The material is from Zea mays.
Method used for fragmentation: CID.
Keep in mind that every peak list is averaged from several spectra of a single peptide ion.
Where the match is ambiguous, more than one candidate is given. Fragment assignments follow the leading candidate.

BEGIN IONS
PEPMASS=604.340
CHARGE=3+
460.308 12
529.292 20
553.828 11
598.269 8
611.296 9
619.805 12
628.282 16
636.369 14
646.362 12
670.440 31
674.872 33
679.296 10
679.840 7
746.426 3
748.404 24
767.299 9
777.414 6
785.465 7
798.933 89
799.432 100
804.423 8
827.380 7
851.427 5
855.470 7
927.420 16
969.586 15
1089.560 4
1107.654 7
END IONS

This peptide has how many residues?
Residue count: 17.

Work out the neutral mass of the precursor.
M = (m/z − 1.00728) × 3 = 1809.998 Da.

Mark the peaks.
{"460.31": "y4", "670.44": "y6 +PL", "785.47": "y7 +D", "969.59": "y9 +AL", "553.83": "y10^2 +H", "646.36": "y12^2 +GQ", "674.87": "y13^2 +G", "748.40": "y14^2 +F", "798.93": "y15^2 +T", "855.47": "y16^2 +L", "619.81": "b12^2", "611.30": "b12-NH3^2", "799.43": "y15^2 isotope"}

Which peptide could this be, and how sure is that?
TLTFGGQHALDPLTVLK
Confidence: confident, 99%
Could also be: nothing close

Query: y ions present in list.
y4, y6, y7, y9, y10, y12, y13, y14, y15 and y16.

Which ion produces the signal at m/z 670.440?
The annotation at m/z 670.440 is y6, which stands for the last 6 residues (PLTVLK), charge 1+.